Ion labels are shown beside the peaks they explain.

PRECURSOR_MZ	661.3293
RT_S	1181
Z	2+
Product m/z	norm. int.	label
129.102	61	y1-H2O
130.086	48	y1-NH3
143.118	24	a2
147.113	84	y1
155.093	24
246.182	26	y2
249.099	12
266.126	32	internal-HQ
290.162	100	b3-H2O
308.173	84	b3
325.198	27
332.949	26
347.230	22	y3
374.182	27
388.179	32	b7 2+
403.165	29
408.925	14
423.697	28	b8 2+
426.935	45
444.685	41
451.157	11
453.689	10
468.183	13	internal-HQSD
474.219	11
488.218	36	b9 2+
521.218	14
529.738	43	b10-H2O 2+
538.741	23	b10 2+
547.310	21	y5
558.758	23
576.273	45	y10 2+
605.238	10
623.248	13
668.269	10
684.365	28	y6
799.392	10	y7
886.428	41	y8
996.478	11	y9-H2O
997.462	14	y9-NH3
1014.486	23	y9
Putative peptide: GLHQSDHAETVK
Probability: 0.99
PTMs: none
Formula: C55H88N18O20
Monoisotopic mass: 1320.6422 Da
Precursor mass error: +1.4 ppm
Matched intensity: 71%
Bond coverage: 10 of 11
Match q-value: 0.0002
Protein's organism: Treponema denticola
Neutral mass: 1320.644 Da
Residues whose order the peaks leave open: G1-L2

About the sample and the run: Sample from Treponema denticola ATCC 35405. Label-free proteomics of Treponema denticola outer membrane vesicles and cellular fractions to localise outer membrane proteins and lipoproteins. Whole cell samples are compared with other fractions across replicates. Experimental condition: strain: ATCC 35405. Digestion: trypsin. The instrument in this experiment was Q Exactive.